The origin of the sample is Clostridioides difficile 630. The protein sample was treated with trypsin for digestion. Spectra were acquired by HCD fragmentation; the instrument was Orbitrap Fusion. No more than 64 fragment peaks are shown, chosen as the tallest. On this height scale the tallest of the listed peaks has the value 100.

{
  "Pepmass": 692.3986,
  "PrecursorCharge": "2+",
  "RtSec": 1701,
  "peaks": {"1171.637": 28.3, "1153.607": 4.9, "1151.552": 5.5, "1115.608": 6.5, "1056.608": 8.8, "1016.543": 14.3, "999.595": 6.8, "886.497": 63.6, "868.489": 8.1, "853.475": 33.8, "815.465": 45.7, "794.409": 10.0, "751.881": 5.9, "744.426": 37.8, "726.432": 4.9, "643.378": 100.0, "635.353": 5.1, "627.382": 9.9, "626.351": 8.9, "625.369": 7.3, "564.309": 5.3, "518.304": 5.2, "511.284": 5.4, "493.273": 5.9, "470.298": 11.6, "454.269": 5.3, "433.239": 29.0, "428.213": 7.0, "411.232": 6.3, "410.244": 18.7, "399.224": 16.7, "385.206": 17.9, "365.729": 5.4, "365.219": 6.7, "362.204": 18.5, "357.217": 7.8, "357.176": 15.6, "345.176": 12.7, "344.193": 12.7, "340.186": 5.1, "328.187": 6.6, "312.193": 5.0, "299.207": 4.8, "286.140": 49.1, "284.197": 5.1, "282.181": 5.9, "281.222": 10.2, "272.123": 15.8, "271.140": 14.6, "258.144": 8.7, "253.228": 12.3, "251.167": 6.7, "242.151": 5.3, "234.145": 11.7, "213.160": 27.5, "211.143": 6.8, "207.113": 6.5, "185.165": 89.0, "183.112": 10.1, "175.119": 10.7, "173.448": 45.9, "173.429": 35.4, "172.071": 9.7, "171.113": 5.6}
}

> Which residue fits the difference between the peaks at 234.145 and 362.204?
The peaks are 128.059 apart, matching glutamine (Q) with residue mass 128.059.

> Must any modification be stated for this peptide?
Modifications to report: none.

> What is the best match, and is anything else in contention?
LVDGLAATPLAQSK
Est. probability: 0.99

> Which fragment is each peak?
[(234.145, "y2+"), (362.204, "y3+"), (433.239, "y4+"), (643.378, "y6+"), (744.426, "y7+"), (815.465, "y8+"), (886.497, "y9+"), (999.595, "y10+"), (1056.608, "y11+"), (1171.637, "y12+"), (213.160, "b2+"), (328.187, "b3+"), (385.206, "b4+"), (344.193, "y3-H2O+"), (345.176, "y3-NH3+"), (625.369, "y6-H2O+"), (626.351, "y6-NH3+"), (868.489, "y9-H2O+"), (185.165, "a2+"), (171.113, "int(GL)"), (211.143, "int(PL)"), (242.151, "int(GLA)"), (272.123, "int(VDG)"), (282.181, "int(PLA)"), (286.140, "int(DGL)"), (312.193, "int(TPL)"), (357.176, "int(DGLA)"), (410.244, "int(PLAQ)")]

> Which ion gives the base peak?
mz=643.378; ion=y6+; description=the last 6 residues (PLAQSK), charge 1+

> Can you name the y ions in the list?
y2, y3, y4, y6, y7, y8, y9, y10, y11 and y12.

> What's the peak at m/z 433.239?
The annotation at m/z 433.239 is y4+, which stands for the last 4 residues (AQSK), charge 1+.